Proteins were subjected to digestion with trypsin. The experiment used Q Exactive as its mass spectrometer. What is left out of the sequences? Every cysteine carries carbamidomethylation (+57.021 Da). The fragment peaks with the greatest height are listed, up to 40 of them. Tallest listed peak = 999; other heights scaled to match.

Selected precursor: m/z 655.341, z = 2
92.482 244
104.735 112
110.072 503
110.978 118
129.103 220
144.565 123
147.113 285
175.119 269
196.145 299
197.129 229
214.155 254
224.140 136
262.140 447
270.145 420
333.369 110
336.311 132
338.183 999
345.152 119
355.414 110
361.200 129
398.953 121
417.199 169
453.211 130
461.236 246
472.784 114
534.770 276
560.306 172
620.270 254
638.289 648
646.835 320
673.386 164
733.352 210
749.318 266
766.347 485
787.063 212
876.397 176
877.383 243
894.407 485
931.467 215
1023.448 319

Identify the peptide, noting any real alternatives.
QLHEELVAQDK
How sure: high

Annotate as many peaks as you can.
147.11 -> y1 | 262.14 -> y2 | 461.24 -> y4 | 560.31 -> y5 | 673.39 -> y6 | 931.47 -> y8 | 534.77 -> y9 2+ | 129.10 -> y1-H2O | 224.14 -> b2-H2O | 361.20 -> b3-H2O | 620.27 -> b5-NH3 | 733.35 -> b6-NH3 | 214.16 -> a2 | 646.84 -> precursor-NH3 2+ | 110.07 -> immonium H

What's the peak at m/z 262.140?
For m/z 262.140, the assignment is y2: the last 2 residues (DK), charge 1+.

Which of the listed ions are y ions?
y1, y2, y4, y5, y6, y8 and y9.

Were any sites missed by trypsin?
No missed cleavages.